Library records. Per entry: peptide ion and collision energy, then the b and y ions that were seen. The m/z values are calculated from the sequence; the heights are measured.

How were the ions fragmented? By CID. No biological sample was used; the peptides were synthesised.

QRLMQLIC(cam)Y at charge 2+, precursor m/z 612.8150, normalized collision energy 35
285.167 : 2 = b2
342.112 : 66 = y2
385.721 : 3 = b6 2+
398.251 : 1 = b3
442.263 : 8 = b7 2+
455.196 : 11 = y3
522.278 : 44 = b8 2+
529.292 : 8 = b4
568.280 : 7 = y4
657.350 : 11 = b5
696.339 : 6 = y5
770.434 : 18 = b6
827.379 : 1 = y6
883.518 : 100 = b7
940.463 : 2 = y7
1043.549 : 3 = b8

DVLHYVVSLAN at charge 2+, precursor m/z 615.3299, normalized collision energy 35
204.098 : 9 = y2
215.103 : 1 = b2
317.182 : 6 = y3
404.214 : 26 = y4
457.243 : 2 = b8 2+
465.246 : 1 = b4
503.282 : 14 = y5
508.282 : 3 = y9 2+
513.785 : 25 = b9 2+
549.303 : 100 = b10 2+
557.816 : 6 = y10 2+
602.351 : 2 = y6
628.309 : 1 = b5
727.377 : 17 = b6
765.414 : 3 = y7
826.446 : 50 = b7
913.478 : 15 = b8
1015.557 : 3 = y9
1026.562 : 17 = b9
1097.599 : 47 = b10

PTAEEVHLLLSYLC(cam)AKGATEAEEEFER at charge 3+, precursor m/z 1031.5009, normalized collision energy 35
382.682 : 1 = b7 2+
399.187 : 3 = b4
439.224 : 2 = b8 2+
451.230 : 8 = y3
495.766 : 3 = b9 2+
519.722 : 2 = y8 2+
528.230 : 10 = b5
552.308 : 3 = b10 2+
570.246 : 2 = y9 2+
580.273 : 10 = y4
595.824 : 3 = b11 2+
627.298 : 13 = b6
634.276 : 3 = y11 2+
677.356 : 5 = b12 2+
698.323 : 14 = y12 2+
709.315 : 16 = y5
733.842 : 13 = y13 2+
764.357 : 20 = b7
813.857 : 9 = y14 2+
838.358 : 13 = y6
849.432 : 10 = b15 2+
870.399 : 22 = y15 2+
877.441 : 23 = b8
909.395 : 29 = y7
913.479 : 17 = b16 2+
941.990 : 21 = b17 2+
951.931 : 24 = y16 2+
977.509 : 11 = b18 2+
990.525 : 37 = b9
995.447 : 24 = y17 2+
1038.438 : 8 = y8
1051.989 : 33 = y18 2+
1092.554 : 12 = b20 2+
1103.609 : 38 = b10
1108.531 : 76 = y19 2+
1128.073 : 3 = b21 2+
1139.485 : 23 = y9
1165.073 : 48 = y20 2+
1190.642 : 10 = b11
1192.594 : 18 = b22 2+
1210.522 : 12 = y10
1233.602 : 100 = y21 2+
1257.115 : 5 = b23 2+
1267.544 : 87 = y11
1283.136 : 23 = y22 2+
1321.636 : 8 = b24 2+
1347.658 : 27 = y23 2+
1353.705 : 10 = b12
1395.639 : 20 = y12
1412.179 : 8 = y24 2+
1447.698 : 4 = y25 2+
1459.692 : 8 = b26 2+
1466.789 : 19 = b13
1626.820 : 10 = b14
1697.857 : 6 = b15

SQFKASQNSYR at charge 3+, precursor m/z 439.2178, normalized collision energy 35
216.098 : 12 = b2
325.169 : 1 = b6 2+
334.162 : 1 = y5 2+
338.182 : 1 = y2
363.166 : 2 = b3
389.198 : 2 = b7 2+
425.214 : 3 = y3
477.244 : 3 = y8 2+
539.257 : 6 = y4
550.778 : 100 = y9 2+
562.298 : 1 = b5

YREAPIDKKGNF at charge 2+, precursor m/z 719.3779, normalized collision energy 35
320.172 : 3 = b2
411.229 : 1 = y7 2+
449.214 : 8 = b3
465.246 : 24 = y4
520.251 : 17 = b4
551.306 : 38 = b9 2+
579.817 : 19 = b10 2+
593.341 : 55 = y5
617.304 : 2 = b5
636.838 : 34 = b11 2+
637.846 : 43 = y11 2+
708.367 : 6 = y6
730.388 : 15 = b6
845.415 : 100 = b7
918.504 : 10 = y8
973.510 : 45 = b8
989.541 : 5 = y9
1101.605 : 6 = b9
1118.584 : 2 = y10
1158.627 : 2 = b10

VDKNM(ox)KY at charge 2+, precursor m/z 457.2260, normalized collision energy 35
182.081 : 26 = y1
215.103 : 15 = b2
310.176 : 9 = y2
343.198 : 8 = b3
350.178 : 100 = y5 2+
366.689 : 47 = b6 2+
407.692 : 56 = y6 2+
571.254 : 27 = y4
604.276 : 10 = b5
699.349 : 26 = y5
732.371 : 22 = b6
814.376 : 15 = y6